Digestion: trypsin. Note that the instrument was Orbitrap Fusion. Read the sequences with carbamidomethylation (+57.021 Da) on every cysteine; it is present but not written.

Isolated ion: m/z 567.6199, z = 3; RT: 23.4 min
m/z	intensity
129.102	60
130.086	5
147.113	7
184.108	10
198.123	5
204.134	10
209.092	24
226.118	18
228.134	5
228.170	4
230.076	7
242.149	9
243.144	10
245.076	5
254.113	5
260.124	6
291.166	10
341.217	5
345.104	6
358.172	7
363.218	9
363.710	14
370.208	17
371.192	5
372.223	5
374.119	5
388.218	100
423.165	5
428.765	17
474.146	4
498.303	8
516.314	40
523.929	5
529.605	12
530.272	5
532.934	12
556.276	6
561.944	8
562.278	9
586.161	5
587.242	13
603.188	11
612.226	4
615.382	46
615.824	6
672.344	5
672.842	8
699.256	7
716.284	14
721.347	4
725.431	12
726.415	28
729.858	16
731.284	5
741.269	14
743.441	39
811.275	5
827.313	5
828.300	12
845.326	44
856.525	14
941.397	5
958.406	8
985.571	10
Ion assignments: y1-H2O 129.102, y1-NH3 130.086, y1 147.113, y2 204.134, b2-NH3 226.118, int. QV 228.134, int. VK 228.170, int. DN 230.076, int. IQ 242.149, b2 243.144, int. DE 245.076, y3 291.166, int. IQV 341.217, int. DND 345.104, b3 358.172, y7-H2O++ 363.218, y7-NH3++ 363.710, y4-H2O 370.208, y4-NH3 371.192, y7++ 372.223, int. DEE 374.119, y4 388.218, b7++ 423.165, y8++ 428.765, int. DNDE 474.146, y5-H2O 498.303, y5 516.314, y14+++ 529.605, parent-NH3+++ 561.944, parent-NH3+++ isotope 562.278, b5 587.242, y6 615.382, y12++ 672.344, y12++ isotope 672.842, b6-NH3 699.256, b6 716.284, y13-NH3++ 721.347, y7-H2O 725.431, y7-NH3 726.415, y13++ 729.858, y7 743.441, b7-H2O 827.313, b7-NH3 828.300, b7 845.326, y8 856.525, b8 958.406, y9 985.571
Putative peptide: NKDNDEEIQVKPSGK
Match confidence: near certain
Could also be: -
Modifications: none; Monoisotopic mass: 1699.8377 Da; Intensity explained: 84%; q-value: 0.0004; Order not fixed by the main ion series: N4-D5